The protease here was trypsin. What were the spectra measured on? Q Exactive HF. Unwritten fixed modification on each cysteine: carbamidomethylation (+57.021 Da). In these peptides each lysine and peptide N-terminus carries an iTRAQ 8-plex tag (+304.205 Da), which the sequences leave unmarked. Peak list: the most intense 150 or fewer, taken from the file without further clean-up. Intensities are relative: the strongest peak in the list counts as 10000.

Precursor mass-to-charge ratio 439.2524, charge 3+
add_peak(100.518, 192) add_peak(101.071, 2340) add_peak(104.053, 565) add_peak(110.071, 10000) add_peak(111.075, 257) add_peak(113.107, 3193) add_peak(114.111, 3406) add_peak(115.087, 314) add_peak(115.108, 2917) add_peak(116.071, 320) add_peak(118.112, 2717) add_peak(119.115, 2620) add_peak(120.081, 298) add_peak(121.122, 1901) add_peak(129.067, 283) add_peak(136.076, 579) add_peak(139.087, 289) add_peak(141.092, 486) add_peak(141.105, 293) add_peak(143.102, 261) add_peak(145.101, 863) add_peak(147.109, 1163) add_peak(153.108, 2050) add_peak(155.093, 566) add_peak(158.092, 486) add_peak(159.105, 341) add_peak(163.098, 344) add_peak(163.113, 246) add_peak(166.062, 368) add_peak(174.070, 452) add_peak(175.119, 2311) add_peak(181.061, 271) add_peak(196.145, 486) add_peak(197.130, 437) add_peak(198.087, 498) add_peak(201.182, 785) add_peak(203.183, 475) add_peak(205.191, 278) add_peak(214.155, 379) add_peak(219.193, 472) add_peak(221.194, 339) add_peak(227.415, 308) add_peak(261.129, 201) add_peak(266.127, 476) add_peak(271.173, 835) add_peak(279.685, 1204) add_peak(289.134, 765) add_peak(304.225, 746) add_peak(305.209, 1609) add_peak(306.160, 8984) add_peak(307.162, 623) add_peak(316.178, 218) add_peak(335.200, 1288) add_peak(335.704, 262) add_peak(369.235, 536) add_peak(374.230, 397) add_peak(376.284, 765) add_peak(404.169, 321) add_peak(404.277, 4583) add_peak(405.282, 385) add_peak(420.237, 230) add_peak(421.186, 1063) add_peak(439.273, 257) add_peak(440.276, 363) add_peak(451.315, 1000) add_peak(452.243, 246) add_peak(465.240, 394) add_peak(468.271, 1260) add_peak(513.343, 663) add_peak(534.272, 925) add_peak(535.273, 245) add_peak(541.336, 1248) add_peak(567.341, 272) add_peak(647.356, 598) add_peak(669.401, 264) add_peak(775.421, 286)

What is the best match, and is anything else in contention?
VHQILN[Deamidated]MR
Certainty: 99%
Other candidates: nothing close

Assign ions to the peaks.
mz,ion
175.119,y1
306.160,y2
421.186,y3
534.272,y4
647.356,y5
775.421,y6
404.277,b1
541.336,b2
271.173,b2^2
669.401,b3
335.200,b3^2
158.092,y1-NH3
289.134,y2-NH3
376.284,a1
513.343,a2
101.071,immonium Q
104.053,immonium M
110.071,immonium H
113.107,reporter
114.111,reporter
115.108,reporter
118.112,reporter
119.115,reporter
121.122,reporter
111.075,immonium H+i
307.162,y2+i
335.704,b3^2+i
405.282,b1+i
535.273,y4+i

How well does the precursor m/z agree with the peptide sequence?
The theoretical value, m/z 439.2534, yields a relative error of -2.4 ppm.

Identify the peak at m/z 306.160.
m/z 306.160: y2, the last 2 residues (MR), charge 1+.